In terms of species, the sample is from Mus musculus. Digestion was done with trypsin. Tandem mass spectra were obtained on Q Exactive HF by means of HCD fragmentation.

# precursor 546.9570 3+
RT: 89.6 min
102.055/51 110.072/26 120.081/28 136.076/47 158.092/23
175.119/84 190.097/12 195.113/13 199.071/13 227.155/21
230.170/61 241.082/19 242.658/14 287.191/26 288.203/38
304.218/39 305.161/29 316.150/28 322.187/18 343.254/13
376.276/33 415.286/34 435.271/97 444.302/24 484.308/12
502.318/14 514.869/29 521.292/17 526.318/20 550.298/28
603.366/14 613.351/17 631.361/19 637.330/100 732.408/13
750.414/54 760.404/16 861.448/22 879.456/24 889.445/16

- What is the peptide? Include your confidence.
  GK(+229.16)SEEELSDLFR
Estimated confidence: 99%

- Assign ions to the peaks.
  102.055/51[imm. E] 110.072/26[?] 120.081/28[imm. F] 136.076/47[?] 158.092/23[y1-NH3+]
175.119/84[y1+] 190.097/12[?] 195.113/13[?] 199.071/13[?] 227.155/21[?]
230.170/61[tag ion] 241.082/19[?] 242.658/14[b3-H2O++] 287.191/26[?] 288.203/38[?]
304.218/39[?] 305.161/29[y2-NH3+] 316.150/28[int LSD] 322.187/18[y2+] 343.254/13[?]
376.276/33[?] 415.286/34[b2+] 435.271/97[y3+] 444.302/24[?] 484.308/12[b3-H2O+]
502.318/14[b3+] 514.869/29[?] 521.292/17[?] 526.318/20[?] 550.298/28[y4+]
603.366/14[a4+] 613.351/17[b4-H2O+] 631.361/19[b4+] 637.330/100[y5+] 732.408/13[y6-H2O+]
750.414/54[y6+] 760.404/16[b5+] 861.448/22[y7-H2O+] 879.456/24[y7+] 889.445/16[b6+]